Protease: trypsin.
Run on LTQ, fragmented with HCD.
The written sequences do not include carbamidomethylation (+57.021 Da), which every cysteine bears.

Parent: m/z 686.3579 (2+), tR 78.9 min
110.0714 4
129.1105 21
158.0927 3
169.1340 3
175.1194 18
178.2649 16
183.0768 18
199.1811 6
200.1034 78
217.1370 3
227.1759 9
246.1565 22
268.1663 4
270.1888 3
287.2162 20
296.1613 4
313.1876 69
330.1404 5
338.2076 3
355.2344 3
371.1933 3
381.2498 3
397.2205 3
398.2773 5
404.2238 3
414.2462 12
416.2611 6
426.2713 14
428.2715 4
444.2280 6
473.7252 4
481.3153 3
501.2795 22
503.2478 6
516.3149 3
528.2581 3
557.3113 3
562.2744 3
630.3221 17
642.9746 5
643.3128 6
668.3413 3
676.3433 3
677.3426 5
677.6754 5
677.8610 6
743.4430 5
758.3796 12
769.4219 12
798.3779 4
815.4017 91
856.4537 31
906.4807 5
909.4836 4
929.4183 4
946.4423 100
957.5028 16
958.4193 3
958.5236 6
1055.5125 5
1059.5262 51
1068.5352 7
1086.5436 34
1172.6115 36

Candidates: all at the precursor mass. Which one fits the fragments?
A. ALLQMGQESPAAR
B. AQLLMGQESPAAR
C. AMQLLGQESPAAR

B, namely AQLLMGQESPAAR.

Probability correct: 99%
Fragment assignments: y1 at 175.12; y2 at 246.16; y4 at 414.25; y5 at 501.28; y6 at 630.32; y7 at 758.38; y8 at 815.40; y9 at 946.44; y9++ at 473.73; y10 at 1059.53; y11 at 1172.61; b2 at 200.10; b3 at 313.19; b4 at 426.27; b5 at 557.31; b10 at 1055.51; y1-NH3 at 158.09; y4-NH3 at 397.22; y8-NH3 at 798.38; y9-NH3 at 929.42; b2-NH3 at 183.08; b3-NH3 at 296.16; a4 at 398.28; int(LL-CO) at 199.18; int(LL) at 227.18; int(QLL) at 355.23